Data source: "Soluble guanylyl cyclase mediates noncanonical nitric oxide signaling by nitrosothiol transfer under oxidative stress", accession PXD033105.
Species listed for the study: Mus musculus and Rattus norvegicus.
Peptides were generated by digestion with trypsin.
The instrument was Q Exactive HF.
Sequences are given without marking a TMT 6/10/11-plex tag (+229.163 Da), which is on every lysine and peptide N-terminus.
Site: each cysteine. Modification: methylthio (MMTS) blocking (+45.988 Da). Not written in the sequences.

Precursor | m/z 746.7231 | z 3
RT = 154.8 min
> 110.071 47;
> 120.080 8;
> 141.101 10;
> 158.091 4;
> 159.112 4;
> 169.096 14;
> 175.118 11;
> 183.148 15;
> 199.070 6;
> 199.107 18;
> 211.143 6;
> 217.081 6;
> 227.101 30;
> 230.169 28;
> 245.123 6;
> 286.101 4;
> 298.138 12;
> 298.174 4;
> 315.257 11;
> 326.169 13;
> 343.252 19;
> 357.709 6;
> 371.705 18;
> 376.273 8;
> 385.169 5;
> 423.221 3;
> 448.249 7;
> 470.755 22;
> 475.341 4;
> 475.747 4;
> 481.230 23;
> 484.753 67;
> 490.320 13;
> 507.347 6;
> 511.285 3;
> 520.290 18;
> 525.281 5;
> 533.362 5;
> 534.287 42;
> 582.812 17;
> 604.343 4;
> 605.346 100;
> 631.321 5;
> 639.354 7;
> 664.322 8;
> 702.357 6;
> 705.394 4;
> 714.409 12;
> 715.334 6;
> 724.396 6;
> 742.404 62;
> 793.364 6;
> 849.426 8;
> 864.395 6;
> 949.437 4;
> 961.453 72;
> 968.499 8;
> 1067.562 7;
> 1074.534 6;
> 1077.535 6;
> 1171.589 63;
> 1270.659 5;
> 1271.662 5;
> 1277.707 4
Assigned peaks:
immonium H 110.071
immonium F 120.080
int. PA-CO 141.101
y1-NH3 158.091
int. PA 169.096
y1 175.118
int. PI-CO 183.148
int. ES-H2O 199.070
int. PE-CO 199.107
int. PI 211.143
int. ES 217.081
int. PE 227.101
whole tag 230.169
y2-NH3 245.123
int. PAE 298.138
a1 315.257
int. PEV 326.169
b1 343.252
b4^2 371.705
int. PAES 385.169
int. PEVP 423.221
y4 448.249
b6-H2O^2 475.747
y9^2 481.230
b6^2 484.753
b2 490.320
b7-H2O^2 525.281
b7^2 534.287
b8^2 582.812
b3 605.346
b9^2 639.354
y6 664.322
a4 714.409
b4-H2O 724.396
b4 742.404
y7 793.364
y8 864.395
y9 961.453
b6 968.499
b7 1067.562
y10 1074.534
y11 1171.589
y12 1270.659
y12 M+1 1271.662
b9 1277.707
Proposed sequence: LFDHPEVPIPAESESVSR (confidence 99%)
Modified residues: only the fixed ones | Molecular formula: C97[13C]4H157N24[15N]O32 | Explained intensity: 87% | Bond coverage: 13 of 17 | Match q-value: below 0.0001 | Protein match: Fatty acid synthase (Fasn, P12785) | Protein's organism: Rattus norvegicus | Order taken from the database: P5-E6, S13-E14, S15-S17